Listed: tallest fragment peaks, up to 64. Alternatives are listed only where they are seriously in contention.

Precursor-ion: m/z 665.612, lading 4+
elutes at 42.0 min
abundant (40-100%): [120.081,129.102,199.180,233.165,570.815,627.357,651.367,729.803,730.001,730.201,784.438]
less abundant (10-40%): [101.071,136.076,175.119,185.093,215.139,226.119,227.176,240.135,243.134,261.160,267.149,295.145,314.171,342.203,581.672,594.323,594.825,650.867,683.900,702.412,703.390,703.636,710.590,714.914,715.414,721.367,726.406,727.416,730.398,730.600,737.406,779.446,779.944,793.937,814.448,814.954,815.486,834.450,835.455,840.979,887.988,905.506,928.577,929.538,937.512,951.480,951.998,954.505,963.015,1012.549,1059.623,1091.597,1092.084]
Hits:
1) FLFFLNKYPSNTQMLLDLKQKA - 0.90
Theoretical neutral mass: 2658.4244 Da | Share of listed intensity explained: 19% | Cleavages seen: 6 of 21 | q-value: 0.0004 | Neutral mass: 2658.419 Da | Order not shown by the fragments: F1-L2, F3-Y8, P9-Q13, D17-A22
Assignments: 702.412 [y6], 815.486 [y7], 928.577 [y8], 1059.623 [y9], 793.937 [y14^2+], 261.160 [b2], 233.165 [a2], 101.071 [Imm-Q], 120.081 [Imm-F], 136.076 [Imm-Y]

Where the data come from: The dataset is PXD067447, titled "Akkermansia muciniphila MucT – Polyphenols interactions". Organism: Akkermansia muciniphila ATCC BAA-835. The sample: strain: MucT (ATCC BAA-835); material: cells; medium: basal medium; treatment: vehicle control; time: 12 h. Proteins were subjected to digestion with trypsin. Spectra from Orbitrap Exploris 480, fragmentation method HCD.